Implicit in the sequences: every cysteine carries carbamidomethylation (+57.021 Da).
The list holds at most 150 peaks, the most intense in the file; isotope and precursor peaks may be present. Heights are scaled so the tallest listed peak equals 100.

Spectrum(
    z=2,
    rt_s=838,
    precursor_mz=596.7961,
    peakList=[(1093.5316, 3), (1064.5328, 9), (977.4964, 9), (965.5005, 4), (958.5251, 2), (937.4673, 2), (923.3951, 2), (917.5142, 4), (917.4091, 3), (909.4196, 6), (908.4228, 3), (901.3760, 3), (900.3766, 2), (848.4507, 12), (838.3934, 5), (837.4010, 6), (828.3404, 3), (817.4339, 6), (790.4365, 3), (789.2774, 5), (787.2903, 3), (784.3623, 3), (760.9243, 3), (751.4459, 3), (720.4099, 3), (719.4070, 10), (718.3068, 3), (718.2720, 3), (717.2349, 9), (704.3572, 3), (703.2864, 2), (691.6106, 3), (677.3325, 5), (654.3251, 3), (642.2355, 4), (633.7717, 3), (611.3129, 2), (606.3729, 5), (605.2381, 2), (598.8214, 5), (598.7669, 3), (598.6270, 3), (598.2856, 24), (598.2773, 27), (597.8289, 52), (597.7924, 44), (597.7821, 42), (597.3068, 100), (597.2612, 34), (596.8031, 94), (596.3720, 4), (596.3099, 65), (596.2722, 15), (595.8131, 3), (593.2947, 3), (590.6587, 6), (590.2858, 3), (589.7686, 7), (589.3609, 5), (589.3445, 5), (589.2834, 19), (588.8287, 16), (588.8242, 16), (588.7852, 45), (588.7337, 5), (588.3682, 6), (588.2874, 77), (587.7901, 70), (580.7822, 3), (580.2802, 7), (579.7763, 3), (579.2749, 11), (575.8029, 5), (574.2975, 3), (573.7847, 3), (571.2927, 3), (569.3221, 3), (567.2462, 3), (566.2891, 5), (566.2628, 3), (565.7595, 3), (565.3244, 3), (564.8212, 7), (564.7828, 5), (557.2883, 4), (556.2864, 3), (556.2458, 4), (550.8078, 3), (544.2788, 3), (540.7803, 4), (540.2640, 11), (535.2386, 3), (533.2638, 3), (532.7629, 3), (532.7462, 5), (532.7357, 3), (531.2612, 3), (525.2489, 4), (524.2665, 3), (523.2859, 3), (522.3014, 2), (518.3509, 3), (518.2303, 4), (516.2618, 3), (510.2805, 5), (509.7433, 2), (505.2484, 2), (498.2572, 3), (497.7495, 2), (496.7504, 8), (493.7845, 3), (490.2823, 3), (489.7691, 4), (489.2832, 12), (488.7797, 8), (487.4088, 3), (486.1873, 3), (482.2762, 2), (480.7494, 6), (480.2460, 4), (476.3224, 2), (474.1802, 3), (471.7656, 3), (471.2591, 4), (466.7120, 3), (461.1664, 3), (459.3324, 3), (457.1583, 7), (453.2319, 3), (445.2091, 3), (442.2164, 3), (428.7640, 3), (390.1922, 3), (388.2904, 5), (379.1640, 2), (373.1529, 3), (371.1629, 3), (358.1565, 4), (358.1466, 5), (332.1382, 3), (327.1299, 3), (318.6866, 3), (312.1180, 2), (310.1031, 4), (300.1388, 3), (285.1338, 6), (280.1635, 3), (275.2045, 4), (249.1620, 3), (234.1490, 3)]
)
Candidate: QSEEMEALKK (99%)
PTMs: none | Elemental formula: C49H85N13O19S | Mass error: -2.4 ppm | Intensity explained: 25% | Bonds covered: 8 of 9 | Stretches of unproven order: none
Ion assignments: y(2) = 275.2045, b(3)-H2O = 327.1299, y(3) = 388.2904, internal MEAL = 445.2091, b(4)-NH3 = 457.1583, y(4) = 459.3324, internal EMEA = 461.1664, b(4) = 474.1802, y(8)-H2O²⁺ = 480.2460, y(9)²⁺ = 532.7629, y(9)²⁺ iso1 = 533.2638, precursor-H2O²⁺ = 587.7901, precursor-NH3²⁺ = 588.2874, y(5) = 588.3682, precursor-NH3²⁺ iso1 = 588.7852, precursor-NH3²⁺ iso2 = 589.2834, b(6)-NH3 = 717.2349, y(6) = 719.4070, y(6) iso1 = 720.4099, b(7)-H2O = 787.2903, y(7) = 848.4507, b(8)-H2O = 900.3766, b(8)-NH3 = 901.3760, y(8) = 977.4964, y(9) = 1064.5328

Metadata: Source organism: Flavobacterium sp. F52. Sample details: material: whole cells; medium: minimal A medium with glucose. Proteins were proteolysed with trypsin. Data acquired on Orbitrap Fusion.